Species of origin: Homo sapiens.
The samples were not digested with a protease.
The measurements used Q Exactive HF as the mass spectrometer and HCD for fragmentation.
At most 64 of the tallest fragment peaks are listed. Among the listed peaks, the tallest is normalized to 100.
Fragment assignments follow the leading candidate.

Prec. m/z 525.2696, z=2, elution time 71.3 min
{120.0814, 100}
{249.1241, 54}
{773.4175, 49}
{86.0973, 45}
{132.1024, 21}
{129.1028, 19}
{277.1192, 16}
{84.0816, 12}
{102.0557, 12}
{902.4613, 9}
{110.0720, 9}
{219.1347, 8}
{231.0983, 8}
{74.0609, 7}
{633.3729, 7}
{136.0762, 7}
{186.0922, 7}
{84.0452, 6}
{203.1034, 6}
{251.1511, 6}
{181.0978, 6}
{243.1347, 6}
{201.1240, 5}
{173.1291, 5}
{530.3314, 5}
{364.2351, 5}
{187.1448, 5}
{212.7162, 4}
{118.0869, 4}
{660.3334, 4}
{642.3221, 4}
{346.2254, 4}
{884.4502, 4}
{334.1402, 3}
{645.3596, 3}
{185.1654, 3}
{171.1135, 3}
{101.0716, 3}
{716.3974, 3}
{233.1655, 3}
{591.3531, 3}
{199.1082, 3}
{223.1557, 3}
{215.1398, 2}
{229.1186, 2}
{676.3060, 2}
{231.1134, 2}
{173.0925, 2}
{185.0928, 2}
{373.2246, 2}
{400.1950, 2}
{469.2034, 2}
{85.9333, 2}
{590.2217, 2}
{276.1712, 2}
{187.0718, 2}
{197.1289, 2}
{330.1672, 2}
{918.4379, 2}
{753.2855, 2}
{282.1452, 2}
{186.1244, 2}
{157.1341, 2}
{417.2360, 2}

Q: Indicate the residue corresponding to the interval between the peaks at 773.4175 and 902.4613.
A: The difference is 129.0438, which corresponds to glutamate (E), residue mass 129.0426.

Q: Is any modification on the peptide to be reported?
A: No, none.

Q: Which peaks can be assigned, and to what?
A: [(84.0452, "imm(E-H2O)"), (86.0973, "imm(L/I)"), (102.0557, "imm(E)"), (120.0814, "imm(F)"), (132.1024, "y1"), (187.0718, "internal EG"), (243.1347, "y2-H2O"), (249.1241, "a2"), (277.1192, "b2"), (334.1402, "b3"), (400.1950, "internal GADR"), (530.3314, "y4"), (645.3596, "y5"), (676.3060, "b6"), (716.3974, "y6"), (773.4175, "y7"), (884.4502, "y8-H2O"), (902.4613, "y8"), (918.4379, "b8")]

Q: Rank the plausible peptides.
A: FEGADRIEL
Estimated probability: 0.99

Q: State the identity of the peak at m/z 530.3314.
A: For m/z 530.3314, the assignment is y4: the last 4 residues (RIEL), charge 1+.